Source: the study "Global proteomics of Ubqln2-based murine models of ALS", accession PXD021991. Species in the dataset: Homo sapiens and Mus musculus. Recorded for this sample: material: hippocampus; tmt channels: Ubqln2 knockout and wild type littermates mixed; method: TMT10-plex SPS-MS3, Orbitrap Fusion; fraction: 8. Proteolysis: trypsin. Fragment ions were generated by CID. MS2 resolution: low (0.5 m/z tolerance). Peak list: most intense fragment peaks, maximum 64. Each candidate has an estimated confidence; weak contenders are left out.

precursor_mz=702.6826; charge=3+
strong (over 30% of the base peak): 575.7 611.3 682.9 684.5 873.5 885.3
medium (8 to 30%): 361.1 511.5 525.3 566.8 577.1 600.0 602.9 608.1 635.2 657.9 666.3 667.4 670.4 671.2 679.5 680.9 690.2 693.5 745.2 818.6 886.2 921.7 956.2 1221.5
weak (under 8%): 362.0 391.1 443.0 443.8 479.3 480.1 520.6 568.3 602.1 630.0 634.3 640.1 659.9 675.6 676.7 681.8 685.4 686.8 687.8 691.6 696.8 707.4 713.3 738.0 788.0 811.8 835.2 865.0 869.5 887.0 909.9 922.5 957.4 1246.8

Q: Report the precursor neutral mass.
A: Neutral mass: 2105.026 Da; formula: (m/z − 1.00728) × 3.

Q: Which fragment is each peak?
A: y2+ +WR at 361.1 | y4+ +TD at 577.1 | y7+ +PPN at 885.3 | b8++ at 575.7 | b9+ +A at 1221.5 | b9++ at 611.3 | b10++ +P at 659.9 | b14++ at 873.5 | b8-H2O++ at 566.8 | y7+ isotope at 886.2

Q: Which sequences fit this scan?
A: [TMT6plex]-DNHALNQQAPPNTDWR
Confidence: confident
Could also be: -

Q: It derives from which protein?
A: Protocadherin gamma A12 (Pcdhga12, Q91XY7, Mus musculus), residues 802 to 817.

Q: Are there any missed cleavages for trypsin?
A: None were missed.